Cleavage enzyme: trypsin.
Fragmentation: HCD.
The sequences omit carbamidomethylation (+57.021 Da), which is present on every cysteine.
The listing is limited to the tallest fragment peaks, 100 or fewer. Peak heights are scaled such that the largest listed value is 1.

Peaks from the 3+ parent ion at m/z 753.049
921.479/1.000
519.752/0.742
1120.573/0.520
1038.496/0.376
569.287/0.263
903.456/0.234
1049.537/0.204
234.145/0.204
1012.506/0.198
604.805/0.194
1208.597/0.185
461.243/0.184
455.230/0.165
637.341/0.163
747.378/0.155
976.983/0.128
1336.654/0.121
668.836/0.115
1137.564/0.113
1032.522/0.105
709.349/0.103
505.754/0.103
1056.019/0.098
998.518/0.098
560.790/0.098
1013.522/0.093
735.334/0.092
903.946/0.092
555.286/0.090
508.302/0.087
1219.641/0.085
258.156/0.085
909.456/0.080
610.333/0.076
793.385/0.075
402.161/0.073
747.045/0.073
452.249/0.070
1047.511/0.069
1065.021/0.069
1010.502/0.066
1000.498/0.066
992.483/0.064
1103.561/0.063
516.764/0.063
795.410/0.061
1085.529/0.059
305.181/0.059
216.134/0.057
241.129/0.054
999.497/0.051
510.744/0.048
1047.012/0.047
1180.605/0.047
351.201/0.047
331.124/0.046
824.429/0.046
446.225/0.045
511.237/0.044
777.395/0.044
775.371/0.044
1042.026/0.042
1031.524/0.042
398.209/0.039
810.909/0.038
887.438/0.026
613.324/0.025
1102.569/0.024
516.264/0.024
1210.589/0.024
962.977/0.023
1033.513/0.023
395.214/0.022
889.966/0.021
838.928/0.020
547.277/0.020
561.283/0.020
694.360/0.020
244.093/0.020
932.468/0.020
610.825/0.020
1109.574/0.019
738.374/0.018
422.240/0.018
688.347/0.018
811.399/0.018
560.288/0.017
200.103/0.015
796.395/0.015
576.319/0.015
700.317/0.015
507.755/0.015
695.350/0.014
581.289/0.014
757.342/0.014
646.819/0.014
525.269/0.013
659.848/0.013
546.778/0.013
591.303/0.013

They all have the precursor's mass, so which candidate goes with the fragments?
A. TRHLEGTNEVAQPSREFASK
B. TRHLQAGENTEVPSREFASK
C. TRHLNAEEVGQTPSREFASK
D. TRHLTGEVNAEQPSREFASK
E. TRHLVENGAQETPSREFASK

A - TRHLEGTNEVAQPSREFASK.

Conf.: very high, 99%
Identified fragments: 921.48 y8, 519.75 b9^2, 1120.57 y10, 1038.50 b9, 569.29 b10^2, 903.46 b16^2, 1049.54 y9, 234.15 y2, 1012.51 b18^2, 604.81 b11^2, 1208.60 b11, 461.24 y8^2, 455.23 b8^2, 637.34 b5, 747.38 precursor-NH3^3, 976.98 b17^2, 1336.65 b12, 668.84 b12^2, 1137.56 b10, 1032.52 y9-NH3, 1056.02 b19^2, 560.79 y10^2, 508.30 b4, 1219.64 y11, 258.16 b2, 909.46 b8, 610.33 y11^2, 402.16 int. EGTN, 747.05 precursor-H2O^3, 452.25 y4, 1047.51 b19-NH3^2, 1010.50 a9, 1000.50 y18^2, 1103.56 y10-NH3, 516.76 y9-NH3^2, 795.41 b7, 305.18 y3, 216.13 y2-H2O, 241.13 b2-NH3, 510.74 b9-H2O^2, 1047.01 b19-H2O^2, 1180.61 a11, 824.43 y7, 446.23 b8-H2O^2, 511.24 b9-NH3^2, 777.40 b7-H2O, 1031.52 y9-H2O, 398.21 b7^2, 810.91 y15^2, 1102.57 y10-H2O, 516.26 y9-H2O^2, 395.21 b3, 838.93 b15^2, 694.36 b6, 244.09 int. NE, 1109.57 a10, 560.29 b10-H2O^2, 200.10 int. AQ, 581.29 y5, 525.27 y9^2